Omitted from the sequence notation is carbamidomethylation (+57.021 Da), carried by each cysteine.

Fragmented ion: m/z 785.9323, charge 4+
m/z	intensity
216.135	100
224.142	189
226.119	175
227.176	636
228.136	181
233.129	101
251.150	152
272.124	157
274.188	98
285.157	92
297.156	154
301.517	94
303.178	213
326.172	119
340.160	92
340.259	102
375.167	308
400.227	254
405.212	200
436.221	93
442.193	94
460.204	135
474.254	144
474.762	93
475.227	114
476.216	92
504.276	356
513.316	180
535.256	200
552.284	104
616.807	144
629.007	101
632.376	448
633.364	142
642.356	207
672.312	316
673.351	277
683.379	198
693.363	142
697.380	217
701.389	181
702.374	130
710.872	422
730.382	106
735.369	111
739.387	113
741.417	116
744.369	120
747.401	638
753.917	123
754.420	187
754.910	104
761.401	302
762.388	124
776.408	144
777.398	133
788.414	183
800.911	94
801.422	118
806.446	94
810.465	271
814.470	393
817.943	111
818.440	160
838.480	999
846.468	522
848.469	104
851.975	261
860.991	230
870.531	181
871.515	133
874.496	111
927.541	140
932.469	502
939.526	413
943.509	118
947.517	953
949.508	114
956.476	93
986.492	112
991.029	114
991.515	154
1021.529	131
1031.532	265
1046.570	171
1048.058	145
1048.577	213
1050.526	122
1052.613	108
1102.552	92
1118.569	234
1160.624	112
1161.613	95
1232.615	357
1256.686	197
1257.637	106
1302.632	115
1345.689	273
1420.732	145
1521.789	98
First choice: GVDTSKLLISGNAHLITPYNVTVDKVTER
Estimated confidence: 0.70
Also possible: GVDTSKLLISGNAHIITPYNVTVDKVTER (confidence 0.25)
Peak labels for the first candidate: y3 +TER at 405.212 | y4 +V at 504.276 | y5 +K at 632.376 | y6 +D at 747.401 | y7 +V at 846.468 | y8 +T at 947.517 | y8++ at 474.254 | y9 +V at 1046.570 | y10 +N at 1160.624 | y12 +PY at 1420.732 | y12++ at 710.872 | y13 +T at 1521.789 | y13++ at 761.401 | y14++ +I at 817.943 | y15++ +L at 874.496 | y16+++ +H at 629.007 | y21+++ at 776.408 | b3 +GVD at 272.124 | b5 +TS at 460.204 | b7 +KL at 701.389 | b8 +L at 814.470 | b9 +I at 927.541 | b13 at 1256.686 | b14++ +H at 697.380 | b15++ +L at 753.917 | b16++ +I at 810.465 | b17++ +T at 860.991 | b19++ +PY at 991.029 | b20++ +N at 1048.058 | y6-NH3 at 730.382 | y12-NH3++ at 702.374 | b5-H2O at 442.193 | b7-H2O at 683.379 | b17-H2O++ at 851.975 | int(SK) at 216.135 | int(LL) at 227.176 | int(HL) at 251.150 | int(LLI) at 340.259 | int(PYN) at 375.167 | int(TPYN) at 476.216 | b15++ iso1 at 754.420 | y14++ iso1 at 818.440

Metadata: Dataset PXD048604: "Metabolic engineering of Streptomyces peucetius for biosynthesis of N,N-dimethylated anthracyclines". The sample originates from Streptomyces peucetius subsp. caesius. The protein sample was treated with trypsin for digestion. Acquisition details: instrument Q Exactive HF, fragmentation HCD.